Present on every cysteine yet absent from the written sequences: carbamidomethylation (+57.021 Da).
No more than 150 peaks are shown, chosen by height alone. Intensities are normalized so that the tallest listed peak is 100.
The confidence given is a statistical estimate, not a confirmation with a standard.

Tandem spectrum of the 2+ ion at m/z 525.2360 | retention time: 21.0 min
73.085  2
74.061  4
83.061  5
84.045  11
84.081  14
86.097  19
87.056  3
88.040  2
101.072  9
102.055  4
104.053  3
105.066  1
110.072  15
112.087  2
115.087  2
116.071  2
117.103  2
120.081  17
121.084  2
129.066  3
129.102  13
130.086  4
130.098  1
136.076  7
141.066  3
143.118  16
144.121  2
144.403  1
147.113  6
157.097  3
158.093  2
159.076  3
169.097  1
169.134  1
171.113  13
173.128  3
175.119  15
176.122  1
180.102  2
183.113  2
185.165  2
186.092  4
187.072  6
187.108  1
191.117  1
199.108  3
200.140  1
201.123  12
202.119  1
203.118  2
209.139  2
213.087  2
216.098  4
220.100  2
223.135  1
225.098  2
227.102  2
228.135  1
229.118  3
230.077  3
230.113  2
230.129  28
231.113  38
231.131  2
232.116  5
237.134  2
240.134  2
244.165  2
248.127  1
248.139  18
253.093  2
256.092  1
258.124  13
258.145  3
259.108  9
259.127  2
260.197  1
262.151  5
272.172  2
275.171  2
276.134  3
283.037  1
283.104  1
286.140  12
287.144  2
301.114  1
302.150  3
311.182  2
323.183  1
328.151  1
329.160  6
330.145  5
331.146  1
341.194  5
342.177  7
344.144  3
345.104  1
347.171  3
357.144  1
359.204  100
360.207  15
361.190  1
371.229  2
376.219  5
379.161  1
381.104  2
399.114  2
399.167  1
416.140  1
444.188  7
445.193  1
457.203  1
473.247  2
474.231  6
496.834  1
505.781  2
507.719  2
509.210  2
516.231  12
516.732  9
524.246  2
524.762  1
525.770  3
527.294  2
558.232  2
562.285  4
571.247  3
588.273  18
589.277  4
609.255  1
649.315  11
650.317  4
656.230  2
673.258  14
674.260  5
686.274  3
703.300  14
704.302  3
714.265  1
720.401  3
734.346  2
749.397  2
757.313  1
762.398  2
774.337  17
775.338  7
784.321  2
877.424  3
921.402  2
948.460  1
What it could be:
1. QFADNDPSR (high)
Formula: C43H64N14O17
Precursor mass error: +0.1 ppm
Intensity explained: 51%
Bond coverage: 8 of 8
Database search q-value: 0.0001
Species: Sparus aurata
Neutral mass: 1048.457 Da
Stretches of unproven order: none
Fragment ions:
84.045: imm. Q-NH3
87.056: imm. N
88.040: imm. D
101.072: a1
112.087: imm. R-NH3
120.081: imm. F
121.084: imm. F iso1
158.093: y1-NH3
159.076: int(AD-CO)
175.119: y1
176.122: y1 iso1
187.072: int(AD)
213.087: int(DP)
230.077: int(DN)
248.139: a2
258.124: b2-H2O
259.108: b2-NH3
259.127: b2-H2O iso1
262.151: y2
276.134: b2
301.114: int(ADN)
329.160: b3-H2O
330.145: b3-NH3
331.146: b3-NH3 iso1
341.194: y3-H2O
342.177: y3-NH3
345.104: int(DND)
347.171: b3
359.204: y3
360.207: y3 iso1
379.161: y7-NH3++
416.140: int(ADND)
444.188: b4-H2O
445.193: b4-H2O iso1
457.203: y4-NH3
474.231: y4
516.231: parent-H2O++
516.732: parent-H2O++ iso1
558.232: b5-H2O
571.247: y5-NH3
588.273: y5
589.277: y5 iso1
673.258: b6-H2O
674.260: b6-H2O iso1
686.274: y6-NH3
703.300: y6
704.302: y6 iso1
757.313: y7-NH3
774.337: y7
775.338: y7 iso1
921.402: y8

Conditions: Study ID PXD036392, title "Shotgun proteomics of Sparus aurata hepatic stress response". The sample is from Sparus aurata. Sample conditions: material: liver; trial: hypoxia; time: 48 h. The digesting enzyme was trypsin. Instrument | Q Exactive.